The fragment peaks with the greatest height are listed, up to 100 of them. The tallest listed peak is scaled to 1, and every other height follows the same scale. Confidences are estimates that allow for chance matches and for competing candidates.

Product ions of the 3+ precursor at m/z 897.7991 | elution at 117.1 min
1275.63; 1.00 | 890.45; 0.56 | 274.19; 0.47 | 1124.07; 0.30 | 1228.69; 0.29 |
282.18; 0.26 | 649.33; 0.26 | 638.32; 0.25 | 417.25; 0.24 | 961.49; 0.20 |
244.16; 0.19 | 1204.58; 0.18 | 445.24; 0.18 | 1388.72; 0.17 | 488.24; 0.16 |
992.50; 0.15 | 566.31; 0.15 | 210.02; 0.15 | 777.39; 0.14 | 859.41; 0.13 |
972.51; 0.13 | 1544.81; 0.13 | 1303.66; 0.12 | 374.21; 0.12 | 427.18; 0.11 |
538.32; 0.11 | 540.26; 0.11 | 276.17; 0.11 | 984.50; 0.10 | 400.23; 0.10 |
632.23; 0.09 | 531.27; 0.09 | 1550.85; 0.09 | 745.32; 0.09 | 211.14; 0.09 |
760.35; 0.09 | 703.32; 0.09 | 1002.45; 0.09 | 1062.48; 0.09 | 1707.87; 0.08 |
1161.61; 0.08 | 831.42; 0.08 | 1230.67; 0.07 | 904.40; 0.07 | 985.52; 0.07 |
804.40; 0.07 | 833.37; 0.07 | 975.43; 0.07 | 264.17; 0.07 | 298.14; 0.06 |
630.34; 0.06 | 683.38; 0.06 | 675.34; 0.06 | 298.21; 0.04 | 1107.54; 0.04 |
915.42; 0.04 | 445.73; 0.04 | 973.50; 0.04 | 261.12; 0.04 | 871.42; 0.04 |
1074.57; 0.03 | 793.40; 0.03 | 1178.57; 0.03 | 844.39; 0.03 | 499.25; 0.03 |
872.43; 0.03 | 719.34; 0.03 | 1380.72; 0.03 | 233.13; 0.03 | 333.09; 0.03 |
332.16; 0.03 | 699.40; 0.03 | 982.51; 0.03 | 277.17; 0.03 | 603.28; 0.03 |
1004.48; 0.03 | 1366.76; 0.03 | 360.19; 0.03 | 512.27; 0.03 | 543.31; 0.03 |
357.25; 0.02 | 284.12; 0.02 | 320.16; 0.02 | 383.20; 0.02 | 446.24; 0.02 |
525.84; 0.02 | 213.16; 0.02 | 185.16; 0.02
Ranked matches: {"APLYPAEELYGVIPADSKQPYDVR": 0.90}
Modifications: none; Elemental formula: C124H187N29O38; Precursor mass error: +6.0 ppm; Source protein: Methylcrotonyl-CoA carboxylase, beta-subunit (liuB, Q9I297); Species: Pseudomonas aeruginosa; Measured neutral mass: 2690.375 Da; Residues whose order the peaks leave open: A1-L3, P5-E8, S17-K18, P20-D22, V23-R24
Peak identities:
274.19,y2
649.33,y5
777.39,y6
992.50,y8
1107.54,y9
1178.57,y10
1275.63,y11
638.32,y11(2+)
1388.72,y12
1544.81,y14
1707.87,y15
1124.07,y20(2+)
282.18,b3
445.24,b4
871.42,b8
984.50,b9
1204.58,b11
1303.66,b12
760.35,y6-NH3
488.24,y8-NH3(2+)
264.17,b3-H2O
417.25,a4
185.16,int(VI-CO)
211.14,int(PL)
213.16,int(VI)
233.13,int(YP-CO)
261.12,int(YP)
284.12,int(PAD)
298.14,int(PAE)
320.16,int(YGV)
332.16,int(YPA)
374.21,int(PLY)
427.18,int(PAEE)
499.25,int(PADSK)
540.26,int(PAEEL)
703.32,int(PAEELY)

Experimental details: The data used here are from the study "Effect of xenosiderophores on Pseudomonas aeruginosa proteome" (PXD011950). Material from Pseudomonas aeruginosa PAO1 was analysed. Sample conditions: strain: PAO1; material: cell lysate; medium: iron-starvation medium. Proteins were proteolysed with trypsin. MS instrument: Q Exactive.